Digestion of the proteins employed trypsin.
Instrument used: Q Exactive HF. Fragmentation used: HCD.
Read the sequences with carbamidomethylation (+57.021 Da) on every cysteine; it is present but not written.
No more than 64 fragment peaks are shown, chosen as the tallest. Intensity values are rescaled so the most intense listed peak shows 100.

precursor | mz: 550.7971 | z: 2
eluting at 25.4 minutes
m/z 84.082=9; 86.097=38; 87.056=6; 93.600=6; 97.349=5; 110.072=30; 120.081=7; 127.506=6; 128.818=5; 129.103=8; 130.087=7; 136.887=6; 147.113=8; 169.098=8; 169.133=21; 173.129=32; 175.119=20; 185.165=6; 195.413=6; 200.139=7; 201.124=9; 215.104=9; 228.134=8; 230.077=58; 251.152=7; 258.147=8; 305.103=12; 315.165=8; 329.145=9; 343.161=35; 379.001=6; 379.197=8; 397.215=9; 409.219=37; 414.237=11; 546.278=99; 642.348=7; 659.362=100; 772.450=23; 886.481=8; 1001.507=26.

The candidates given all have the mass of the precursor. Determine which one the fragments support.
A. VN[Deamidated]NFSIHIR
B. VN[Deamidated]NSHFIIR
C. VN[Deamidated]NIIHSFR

The peptide is VN[Deamidated]NIIHSFR (C).

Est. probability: 99%
Fragment ions:
86.10,immonium L/I
87.06,immonium N
110.07,immonium H
120.08,immonium F
175.12,y(1)
200.14,internal-NI-CO
215.10,b(2)
228.13,internal-NI
230.08,internal-N[Deamidated]N
251.15,internal-IH
329.15,b(3)
343.16,internal-N[Deamidated]NI
409.22,y(3)
546.28,y(4)
659.36,y(5)
772.45,y(6)
886.48,y(7)
1001.51,y(8)